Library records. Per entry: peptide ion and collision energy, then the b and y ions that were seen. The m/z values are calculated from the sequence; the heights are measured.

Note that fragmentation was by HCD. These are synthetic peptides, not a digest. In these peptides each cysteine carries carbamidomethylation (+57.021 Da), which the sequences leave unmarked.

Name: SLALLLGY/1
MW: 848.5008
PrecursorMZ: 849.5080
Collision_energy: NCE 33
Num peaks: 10
182.081 4 y1
201.123 15 b2
239.103 8 y2
272.160 98 b3
352.187 7 y3
385.245 100 b4
465.271 3 y4
498.329 41 b5
611.413 2 b6
668.434 3 b7

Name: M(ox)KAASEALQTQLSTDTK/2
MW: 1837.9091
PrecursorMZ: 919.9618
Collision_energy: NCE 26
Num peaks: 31
147.113 5 y1
248.160 100 y2
276.138 60 b2
347.175 54 b3
363.187 19 y3
418.212 45 b4
464.235 23 y4
505.244 19 b5
551.267 60 y5
634.286 42 b6
664.351 30 y6
705.324 30 b7
792.410 25 y7
796.385 11 b15(2+)
818.408 52 b8
846.444 22 y16(2+)
846.909 20 b16(2+)
893.457 71 y8
946.466 28 b9
1021.516 63 y9
1047.514 11 b10
1134.600 60 y10
1175.573 17 b11
1205.637 77 y11
1288.657 39 b12
1334.680 34 y12
1375.689 8 b13
1421.712 97 y13
1492.749 90 y14
1563.786 99 y15
1591.763 62 b15

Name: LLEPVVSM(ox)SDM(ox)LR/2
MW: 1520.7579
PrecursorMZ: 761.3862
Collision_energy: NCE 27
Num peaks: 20
175.119 3 y1
227.175 35 b2
288.203 1 y2
356.218 12 b3
435.238 2 y3
436.186 1 y7(2+)
453.271 2 b4
485.720 6 y8(2+)
535.254 2 y9(2+)
550.265 2 y4
583.781 100 y10(2+)
637.297 8 y5
648.302 8 y11(2+)
651.408 4 b6
784.333 7 y6
871.365 35 y7
970.433 20 y8
1069.502 4 y9
1166.554 37 y10
1295.597 6 y11

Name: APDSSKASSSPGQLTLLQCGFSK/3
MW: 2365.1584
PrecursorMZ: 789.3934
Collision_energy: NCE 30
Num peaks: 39
147.113 9 y1
169.097 7 b2
234.145 16 y2
284.124 6 b3
363.666 3 y6(2+)
371.156 3 b4
381.213 6 y3
420.208 4 y7(2+)
438.235 19 y4
458.188 4 b5
476.750 3 y8(2+)
527.273 5 y9(2+)
536.749 3 b12(2+)
586.283 9 b6
598.265 43 y5
600.778 42 b13(2+)
657.320 32 b7
707.844 19 b15(2+)
724.882 20 y13(2+)
726.324 56 y6
744.352 8 b8
764.386 6 b16(2+)
768.398 2 y14(2+)
831.384 9 b9
839.408 94 y7
884.957 2 b18(2+)
918.416 54 b10
952.492 58 y8
1053.540 100 y9
1072.491 11 b12
1099.542 2 y21(2+)
1166.624 33 y10
1200.549 18 b13
1294.682 2 y11
1313.633 7 b14
1351.704 6 y12
1414.681 3 b15
1448.757 3 y13
1527.765 2 b16

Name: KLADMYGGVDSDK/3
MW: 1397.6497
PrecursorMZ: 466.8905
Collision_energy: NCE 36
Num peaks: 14
147.113 34 y1
242.186 6 b2
262.140 37 y2
313.223 17 b3
349.172 71 y3
428.250 60 b4
464.199 100 y4
559.291 69 b5
563.267 17 y5
620.289 31 y6
677.310 91 y7
722.354 3 b6
836.397 6 b8
840.373 9 y8

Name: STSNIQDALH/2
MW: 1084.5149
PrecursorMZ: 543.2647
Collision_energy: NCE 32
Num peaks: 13
156.077 100 y1
189.087 48 b2
269.161 29 y2
340.198 24 y3
348.687 3 y6(2+)
390.162 11 b4
449.225 3 y8(2+)
455.225 49 y4
503.246 13 b5
583.283 56 y5
696.367 43 y6
810.410 22 y7
897.442 55 y8